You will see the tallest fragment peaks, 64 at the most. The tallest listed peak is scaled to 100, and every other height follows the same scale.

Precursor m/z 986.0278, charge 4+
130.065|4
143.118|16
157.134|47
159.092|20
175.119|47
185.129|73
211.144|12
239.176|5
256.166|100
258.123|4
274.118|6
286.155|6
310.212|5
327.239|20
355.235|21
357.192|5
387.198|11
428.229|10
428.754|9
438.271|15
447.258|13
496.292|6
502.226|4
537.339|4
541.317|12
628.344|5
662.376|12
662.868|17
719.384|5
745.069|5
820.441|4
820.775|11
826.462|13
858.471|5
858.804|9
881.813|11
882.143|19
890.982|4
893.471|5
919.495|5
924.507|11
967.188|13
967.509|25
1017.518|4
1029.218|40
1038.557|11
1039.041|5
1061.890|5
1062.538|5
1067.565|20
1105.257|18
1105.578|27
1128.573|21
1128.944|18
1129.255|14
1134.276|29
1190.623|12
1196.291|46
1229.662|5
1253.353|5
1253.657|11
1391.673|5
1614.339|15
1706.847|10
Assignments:
ion	m/z
y1	175.119
y3	387.198
y7++	428.754
y12++	662.376
y13++	719.384
y15++	826.462
y16++	890.982
y19++	1038.557
y22+++	820.441
y24+++	881.813
y25+++	924.507
y26+++	967.188
y28+++	1067.565
y29+++	1105.257
y30+++	1134.276
y31+++	1196.291
b2	185.129
b3	256.166
b4	355.235
b5	541.317
b6	628.344
b28+++	1029.218
a2	157.134
a4	327.239
internal WS	274.118
internal VW	286.155
internal AVW	357.192
immonium W	159.092
y22+++ 13C	820.775
y24+++ 13C	882.143
Peptide call: ALAVWSLDWQQALQVRGTHELTNPGIAEVTIRPDR, probability 99%
Molecular formula: C175H278N52O52
Precursor mass error: +2.9 ppm
Matched intensity: 66%
Protein: Guanine nucleotide-binding protein subunit beta-like protein 1 (GNB1L, Q9BYB4)
Residues: 231-265
Stretches of unproven order: A1-L2, D8-W9, A12-L13, Q14-R16, G17-H19, L21-T22, P24-E28, V29-R32, P33-D34

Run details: This one is from Homo sapiens. Peptides were produced with trypsin as the protease. Fragmentation was done with HCD.